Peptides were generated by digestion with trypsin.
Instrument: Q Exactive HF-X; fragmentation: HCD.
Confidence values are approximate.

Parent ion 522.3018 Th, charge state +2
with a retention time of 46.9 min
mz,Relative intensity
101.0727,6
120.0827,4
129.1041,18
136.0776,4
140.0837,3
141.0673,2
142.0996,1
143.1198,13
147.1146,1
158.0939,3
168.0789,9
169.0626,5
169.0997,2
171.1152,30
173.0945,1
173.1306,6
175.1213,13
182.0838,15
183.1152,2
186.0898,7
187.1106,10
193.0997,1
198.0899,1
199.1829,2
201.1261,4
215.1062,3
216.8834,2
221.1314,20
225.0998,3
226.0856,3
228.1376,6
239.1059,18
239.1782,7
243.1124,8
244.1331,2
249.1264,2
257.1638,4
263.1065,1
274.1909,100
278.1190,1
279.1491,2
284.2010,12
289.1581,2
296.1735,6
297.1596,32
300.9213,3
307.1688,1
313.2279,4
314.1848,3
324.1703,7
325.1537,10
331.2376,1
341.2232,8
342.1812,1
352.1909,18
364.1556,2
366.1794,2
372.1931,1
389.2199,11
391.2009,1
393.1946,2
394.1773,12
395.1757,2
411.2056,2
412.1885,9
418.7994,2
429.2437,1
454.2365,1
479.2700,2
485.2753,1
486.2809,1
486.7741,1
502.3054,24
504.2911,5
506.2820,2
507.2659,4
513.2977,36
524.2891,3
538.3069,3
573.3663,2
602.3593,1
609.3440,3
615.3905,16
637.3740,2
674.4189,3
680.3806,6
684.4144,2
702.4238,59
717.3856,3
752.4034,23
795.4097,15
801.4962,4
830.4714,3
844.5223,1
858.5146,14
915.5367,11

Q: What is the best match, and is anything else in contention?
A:
#1 QGGVSILDVR, secure, 99%

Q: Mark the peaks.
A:
y1 +R	175.1213
y2 +V	274.1909
y3 +D	389.2199
y4 +L	502.3054
y5 +I	615.3905
y6 +S	702.4238
y7 +V	801.4962
y8 +G	858.5146
y9 +G	915.5367
b2 +QG	186.0898
b3 +G	243.1124
b4 +V	342.1812
y2-17	257.1638
y3-17	372.1931
y4-17	485.2753
y6-18	684.4144
b2-18	168.0789
b2-17	169.0626
b3-18	225.0998
b3-17	226.0856
b4-18	324.1703
b4-17	325.1537
b5-18	411.2056
b5-17	412.1885
b6-18	524.2891
b7-18	637.3740
b8-18	752.4034
a1	101.0727
a2	158.0939
a4	314.1848
precursor-18^2	513.2977
VS-18 internal	169.0997
SI-28 internal	173.1306
SI-18 internal	183.1152
VS internal	187.1106
SI internal	201.1261
DV internal	215.1062
GVS internal	244.1331
Probable second peptide in the scan: TFDAASYLR [z=2] - b2 249.1264, b3 364.1556, y4 538.3069, y5 609.3440, y6 680.3806, y7 795.4097